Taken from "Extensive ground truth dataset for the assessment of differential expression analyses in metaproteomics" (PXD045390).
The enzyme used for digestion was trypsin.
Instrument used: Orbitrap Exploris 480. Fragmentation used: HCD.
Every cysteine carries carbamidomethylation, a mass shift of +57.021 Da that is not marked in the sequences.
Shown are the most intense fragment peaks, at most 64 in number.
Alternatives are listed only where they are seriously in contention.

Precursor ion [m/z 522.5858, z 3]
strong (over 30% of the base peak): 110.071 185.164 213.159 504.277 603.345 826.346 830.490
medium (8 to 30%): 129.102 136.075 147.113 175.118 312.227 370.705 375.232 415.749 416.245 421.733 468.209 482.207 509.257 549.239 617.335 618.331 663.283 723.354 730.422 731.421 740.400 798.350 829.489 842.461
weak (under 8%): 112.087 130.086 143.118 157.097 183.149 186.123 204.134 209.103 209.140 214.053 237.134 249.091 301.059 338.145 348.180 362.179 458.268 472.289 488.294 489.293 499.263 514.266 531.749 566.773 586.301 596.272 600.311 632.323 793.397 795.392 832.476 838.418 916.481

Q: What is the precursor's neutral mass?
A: Using (m/z − 1.00728) × 3, the mass is 1564.736 Da.

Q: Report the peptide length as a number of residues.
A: Number of residues: 13.

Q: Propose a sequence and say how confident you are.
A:
1. NRYDGGYHVETVR 0.99

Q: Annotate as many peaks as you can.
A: 110.071 -> imm(H); 603.345 -> y_5; 826.346 -> b_7; 504.277 -> y_4; 136.075 -> imm(Y); 175.118 -> y_1; 370.705 -> y_6++; 482.207 -> b_8++; 798.350 -> a_7; 663.283 -> b_6; 549.239 -> b_4; 740.400 -> y_6; 509.257 -> y_9++; 375.232 -> y_3; 531.749 -> b_9++; 112.087 -> imm(R-NH3); 209.140 -> internal-HV-CO; 237.134 -> internal-HV; 566.773 -> y_10++
Probable second peptide in the scan: VLVIEQGKR [z=2] - 213.159 -> b_2; 312.227 -> b_3; 488.294 -> y_4; 617.335 -> y_5; 730.422 -> y_6; 829.489 -> y_7